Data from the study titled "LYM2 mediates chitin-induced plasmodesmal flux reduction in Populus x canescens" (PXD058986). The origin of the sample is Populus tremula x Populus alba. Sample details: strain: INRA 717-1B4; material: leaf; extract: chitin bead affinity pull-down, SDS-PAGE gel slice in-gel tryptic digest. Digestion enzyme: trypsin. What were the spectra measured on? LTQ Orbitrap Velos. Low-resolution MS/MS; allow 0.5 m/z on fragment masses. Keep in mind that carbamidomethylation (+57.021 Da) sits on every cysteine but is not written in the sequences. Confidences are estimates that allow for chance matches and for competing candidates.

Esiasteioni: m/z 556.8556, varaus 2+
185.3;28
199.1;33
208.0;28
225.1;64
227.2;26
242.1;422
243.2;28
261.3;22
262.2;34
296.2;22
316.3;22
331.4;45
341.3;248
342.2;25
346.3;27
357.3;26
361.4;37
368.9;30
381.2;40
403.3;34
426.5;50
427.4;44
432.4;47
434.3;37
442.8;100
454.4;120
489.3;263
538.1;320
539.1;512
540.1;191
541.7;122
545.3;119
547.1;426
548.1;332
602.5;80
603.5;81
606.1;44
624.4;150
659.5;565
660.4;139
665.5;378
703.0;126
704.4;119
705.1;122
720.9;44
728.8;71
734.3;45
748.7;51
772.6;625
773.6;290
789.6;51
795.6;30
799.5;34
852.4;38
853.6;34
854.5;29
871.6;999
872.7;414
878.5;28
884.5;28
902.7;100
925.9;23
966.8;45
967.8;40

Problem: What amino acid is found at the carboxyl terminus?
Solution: Lysine, written K.

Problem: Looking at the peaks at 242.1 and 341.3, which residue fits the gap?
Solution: The two peaks differ by 99.2; this matches valine (V), residue mass 99.1.

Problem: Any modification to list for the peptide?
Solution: No, none to report.

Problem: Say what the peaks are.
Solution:
  225.1 b2-NH3
  242.1 b2
  331.4 y3
  341.3 b3
  432.4 y4
  454.4 b4
  489.3 y5
  602.5 y6
  624.4 b6
  659.5 y7
  660.4 y7 isotope
  772.6 y8
  773.6 y8 isotope
  871.6 y9
  872.7 y9 isotope
  966.8 b10

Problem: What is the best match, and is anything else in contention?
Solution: LQVLGLGTALK
How sure: 99%

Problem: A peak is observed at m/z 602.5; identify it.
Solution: The ion y6 accounts for m/z 602.5: the last 6 residues (LGTALK), charge 1+.